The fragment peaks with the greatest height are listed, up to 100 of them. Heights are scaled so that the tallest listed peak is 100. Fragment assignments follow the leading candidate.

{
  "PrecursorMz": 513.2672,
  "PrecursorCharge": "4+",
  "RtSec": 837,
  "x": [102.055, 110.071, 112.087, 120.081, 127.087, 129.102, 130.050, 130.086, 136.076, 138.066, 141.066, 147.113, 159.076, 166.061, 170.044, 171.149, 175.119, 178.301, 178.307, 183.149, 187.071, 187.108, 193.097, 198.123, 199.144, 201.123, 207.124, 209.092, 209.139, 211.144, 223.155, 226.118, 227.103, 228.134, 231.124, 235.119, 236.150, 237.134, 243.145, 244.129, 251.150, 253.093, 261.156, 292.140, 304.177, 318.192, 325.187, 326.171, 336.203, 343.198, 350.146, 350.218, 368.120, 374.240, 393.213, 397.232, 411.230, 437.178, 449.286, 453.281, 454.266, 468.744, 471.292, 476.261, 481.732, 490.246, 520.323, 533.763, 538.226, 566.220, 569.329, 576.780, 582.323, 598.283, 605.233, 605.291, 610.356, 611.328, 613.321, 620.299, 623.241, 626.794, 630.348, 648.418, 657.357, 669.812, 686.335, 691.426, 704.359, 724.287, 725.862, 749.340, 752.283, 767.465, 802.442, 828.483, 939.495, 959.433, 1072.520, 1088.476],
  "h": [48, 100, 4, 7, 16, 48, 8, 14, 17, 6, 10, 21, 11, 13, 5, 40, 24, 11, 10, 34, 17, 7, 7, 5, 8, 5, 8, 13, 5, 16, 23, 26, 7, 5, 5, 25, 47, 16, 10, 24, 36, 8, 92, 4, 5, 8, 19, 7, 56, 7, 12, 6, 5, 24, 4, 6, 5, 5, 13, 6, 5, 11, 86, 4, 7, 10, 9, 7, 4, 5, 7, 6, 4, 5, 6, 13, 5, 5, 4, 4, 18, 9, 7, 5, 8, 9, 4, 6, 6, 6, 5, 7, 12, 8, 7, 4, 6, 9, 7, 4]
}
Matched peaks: 147.113 y1, 261.156 y2, 374.240 y3, 471.292 y4, 236.150 y4(2+), 657.357 y6, 199.144 b2, 336.203 b3, 449.286 b4, 520.323 b5, 691.426 b6, 828.483 b7, 393.213 b10(3+), 725.862 b13(2+), 129.102 y1-H2O, 130.086 y1-NH3, 243.145 y2-H2O, 244.129 y2-NH3, 453.281 y4-H2O, 454.266 y4-NH3, 582.323 y5-H2O, 318.192 b3-H2O, 171.149 a2, 159.076 internal-EG-CO, 183.149 internal-PI-CO, 187.071 internal-EG, 207.124 internal-HP-CO, 209.092 internal-EP-H2O, 209.139 internal-VH-CO, 211.144 internal-PI, 223.155 internal-HL-CO, 227.103 internal-EP, 228.134 internal-IN, 235.119 internal-HP, 237.134 internal-VH, 251.150 internal-HL, 253.093 internal-HD, 325.187 internal-PIN, 350.146 internal-PHD, 350.218 internal-VHL, 437.178 internal-PHDS, 566.220 internal-PHDSE, 623.241 internal-PHDSEG, 102.055 imm. E, 110.071 imm. H
Candidate peptides:
1) VVHLAK[+43.0058]HPHDSEGEPINK - 80%

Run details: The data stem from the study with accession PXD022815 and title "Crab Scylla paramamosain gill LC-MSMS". The sample originates from Scylla paramamosain. Protease: trypsin. Run on Orbitrap Fusion Lumos, fragmented with HCD.